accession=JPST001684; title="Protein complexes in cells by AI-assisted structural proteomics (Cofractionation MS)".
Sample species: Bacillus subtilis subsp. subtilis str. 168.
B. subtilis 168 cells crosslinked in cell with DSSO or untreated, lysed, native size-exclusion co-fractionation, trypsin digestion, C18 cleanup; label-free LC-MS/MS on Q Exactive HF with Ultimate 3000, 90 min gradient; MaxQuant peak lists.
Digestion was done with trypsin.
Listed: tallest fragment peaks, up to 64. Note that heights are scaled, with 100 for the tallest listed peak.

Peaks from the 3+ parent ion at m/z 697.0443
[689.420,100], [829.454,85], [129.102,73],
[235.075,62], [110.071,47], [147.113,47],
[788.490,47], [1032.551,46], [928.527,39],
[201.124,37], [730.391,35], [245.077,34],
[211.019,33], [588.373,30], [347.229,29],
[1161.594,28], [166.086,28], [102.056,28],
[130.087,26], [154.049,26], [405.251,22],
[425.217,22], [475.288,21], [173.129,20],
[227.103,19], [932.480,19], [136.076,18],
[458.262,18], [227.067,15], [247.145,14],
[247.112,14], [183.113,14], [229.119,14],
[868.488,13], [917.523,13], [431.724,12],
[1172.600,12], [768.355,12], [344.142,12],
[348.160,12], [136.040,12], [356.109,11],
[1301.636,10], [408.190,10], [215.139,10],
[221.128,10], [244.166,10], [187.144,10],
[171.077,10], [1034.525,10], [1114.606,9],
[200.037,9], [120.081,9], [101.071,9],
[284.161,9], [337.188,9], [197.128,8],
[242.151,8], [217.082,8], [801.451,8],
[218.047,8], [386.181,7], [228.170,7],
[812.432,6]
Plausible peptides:
* KLYPNGGVVEDEVTLQSIK | near certain, 99%
Chemical formula: C93H153N23O31
Calculated mass: 2088.1103 Da
Precursor mass error: +0.4 ppm
Intensity explained: 67%
Bonds covered: 13 of 18
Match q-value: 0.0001
Source protein: DNA-directed RNA polymerase subunit beta (rpoB, P37870)
Residues: 330-348
Protein's organism: Bacillus subtilis
Precursor neutral mass: 2088.111 Da
Order not fixed by the main ion series: K1-Y3, P4-G6, S17-I18
Peak annotations:
[689.420,100] y6, [829.454,85] b8, [129.102,73] y1-H2O,
[235.075,62] unknown, [110.071,47] unknown, [147.113,47] y1,
[788.490,47] y7, [1032.551,46] y9, [928.527,39] b9,
[201.124,37] internal VT, [730.391,35] b7, [245.077,34] internal ED,
[211.019,33] unknown, [588.373,30] y5, [347.229,29] y3,
[1161.594,28] y10, [166.086,28] unknown, [102.056,28] Imm-E,
[130.087,26] y1-NH3, [154.049,26] unknown, [405.251,22] b3,
[425.217,22] internal PNGGV, [475.288,21] y4, [173.129,20] internal VT-CO,
[227.103,19] unknown, [932.480,19] unknown, [136.076,18] Imm-Y,
[458.262,18] y4-NH3, [227.067,15] internal ED-H2O, [247.145,14] unknown,
[247.112,14] unknown, [183.113,14] internal VT-H2O, [229.119,14] internal VE,
[868.488,13] unknown, [917.523,13] y8, [431.724,12] unknown,
[1172.600,12] b11, [768.355,12] unknown, [344.142,12] unknown,
[348.160,12] unknown, [136.040,12] unknown, [356.109,11] unknown,
[1301.636,10] b12, [408.190,10] unknown, [215.139,10] internal TL,
[221.128,10] unknown, [244.166,10] unknown, [187.144,10] internal TL-CO,
[171.077,10] unknown, [1034.525,10] unknown, [1114.606,9] unknown,
[200.037,9] unknown, [120.081,9] unknown, [101.071,9] Imm-Q,
[284.161,9] unknown, [337.188,9] b6 2+, [197.128,8] internal TL-H2O,
[242.151,8] internal LQ, [217.082,8] internal ED-CO, [801.451,8] unknown,
[218.047,8] unknown, [386.181,7] unknown, [228.170,7] unknown,
[812.432,6] b8-NH3